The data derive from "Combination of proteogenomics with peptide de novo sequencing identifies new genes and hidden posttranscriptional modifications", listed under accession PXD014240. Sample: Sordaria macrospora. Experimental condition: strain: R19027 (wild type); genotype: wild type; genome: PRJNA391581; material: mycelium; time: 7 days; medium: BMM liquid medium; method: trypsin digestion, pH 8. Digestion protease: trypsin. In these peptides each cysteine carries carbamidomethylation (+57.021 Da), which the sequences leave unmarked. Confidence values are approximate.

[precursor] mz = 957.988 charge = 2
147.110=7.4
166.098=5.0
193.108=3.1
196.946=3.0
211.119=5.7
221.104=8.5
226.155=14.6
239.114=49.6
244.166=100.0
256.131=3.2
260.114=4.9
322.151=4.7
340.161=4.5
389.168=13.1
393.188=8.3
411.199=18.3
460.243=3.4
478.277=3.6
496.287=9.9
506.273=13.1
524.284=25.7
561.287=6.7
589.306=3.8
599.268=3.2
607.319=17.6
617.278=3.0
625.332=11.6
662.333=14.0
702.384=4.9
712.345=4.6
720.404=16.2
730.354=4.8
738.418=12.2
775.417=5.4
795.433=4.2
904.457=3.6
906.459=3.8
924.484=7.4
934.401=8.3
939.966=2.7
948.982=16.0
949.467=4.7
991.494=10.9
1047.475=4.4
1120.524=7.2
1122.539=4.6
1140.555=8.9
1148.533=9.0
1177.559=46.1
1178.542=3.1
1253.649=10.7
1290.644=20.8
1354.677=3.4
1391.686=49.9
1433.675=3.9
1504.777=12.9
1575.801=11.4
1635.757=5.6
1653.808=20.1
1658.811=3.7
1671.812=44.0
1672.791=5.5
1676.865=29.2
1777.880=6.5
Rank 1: HTTAITIGESEITTTDPK
How sure: 99%
Mods: none
Monoisotopic mass: 1913.9582 Da
Intensity explained: 87%
Backbone bonds with an ion: 16 of 17
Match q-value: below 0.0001
Species: Sordaria macrospora
Precursor neutral mass: 1913.961 Da
Order not shown by the fragments: T15-D16
Fragment ions: 147.110 = y1+, 244.166 = y2+, 460.243 = y4+, 561.287 = y5+, 662.333 = y6+, 775.417 = y7+, 904.457 = y8+, 991.494 = y9+, 1120.524 = y10+, 1177.559 = y11+, 1290.644 = y12+, 1391.686 = y13+, 1504.777 = y14+, 1575.801 = y15+, 1676.865 = y16+, 1777.880 = y17+, 239.114 = b2+, 340.161 = b3+, 411.199 = b4+, 524.284 = b5+, 625.332 = b6+, 738.418 = b7+, 795.433 = b8+, 924.484 = b9+, 1140.555 = b11+, 1253.649 = b12+, 1354.677 = b13+, 1671.812 = b16+, 226.155 = y2-H2O+, 221.104 = b2-H2O+, 322.151 = b3-H2O+, 393.188 = b4-H2O+, 506.273 = b5-H2O+, 607.319 = b6-H2O+, 720.404 = b7-H2O+, 906.459 = b9-H2O+, 1122.539 = b11-H2O+, 1653.808 = b16-H2O+, 211.119 = a2+, 496.287 = a5+, 948.982 = p-H2O++, 949.467 = p-NH3++